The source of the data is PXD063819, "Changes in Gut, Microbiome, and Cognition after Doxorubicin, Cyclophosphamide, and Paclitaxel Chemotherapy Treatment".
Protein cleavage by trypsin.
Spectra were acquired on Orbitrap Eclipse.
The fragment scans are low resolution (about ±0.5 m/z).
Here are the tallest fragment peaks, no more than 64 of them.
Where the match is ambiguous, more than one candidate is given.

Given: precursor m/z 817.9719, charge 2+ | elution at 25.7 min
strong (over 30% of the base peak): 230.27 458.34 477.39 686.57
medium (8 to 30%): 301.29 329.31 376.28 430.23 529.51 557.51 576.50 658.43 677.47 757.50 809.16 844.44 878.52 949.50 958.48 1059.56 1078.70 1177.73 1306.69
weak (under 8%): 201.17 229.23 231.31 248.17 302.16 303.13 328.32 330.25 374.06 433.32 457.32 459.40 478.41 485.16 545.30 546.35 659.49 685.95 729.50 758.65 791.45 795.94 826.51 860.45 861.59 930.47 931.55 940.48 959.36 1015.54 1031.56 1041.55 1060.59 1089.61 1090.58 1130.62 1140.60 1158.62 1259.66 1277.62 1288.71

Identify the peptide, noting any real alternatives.
[TMT6plex]-VEVEASNTVTK[TMT6plex]
P(correct): 0.99

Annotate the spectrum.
[(458.34, "b_2"), (686.57, "b_4"), (477.39, "y_2"), (301.29, "a_1"), (329.31, "b_1"), (376.28, "y_1"), (757.50, "b_5"), (557.51, "b_3"), (878.52, "y_6"), (1078.70, "y_8"), (1059.56, "b_8"), (949.50, "y_7"), (430.23, "a_2"), (958.48, "b_7"), (529.51, "a_3"), (576.50, "y_3"), (844.44, "b_6"), (1306.69, "y_10"), (809.16, "p-H2O++"), (677.47, "y_4"), (1177.73, "y_9"), (658.43, "a_4"), (791.45, "y_5"), (1158.62, "b_9"), (1041.55, "b_8-H2O"), (1140.60, "b_9-H2O"), (1259.66, "b_10"), (940.48, "b_7-H2O"), (1031.56, "a_8"), (826.51, "b_6-H2O"), (478.41, "y_2 isotope"), (1288.71, "y_10-H2O"), (729.50, "a_5"), (758.65, "b_5 isotope"), (959.36, "b_7 isotope"), (861.59, "y_6-NH3"), (860.45, "y_6-H2O"), (1130.62, "a_9")]

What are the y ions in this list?
y1, y2, y3, y4, y5, y6, y7, y8, y9 and y10.

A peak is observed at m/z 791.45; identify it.
m/z 791.45, ion y_5, the last 5 residues (NTVTK), charge 1+.

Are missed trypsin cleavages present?
No, none.

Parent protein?
Cadherin-related family member 5 (Cdhr5, Q8VHF2), residues 433 to 443.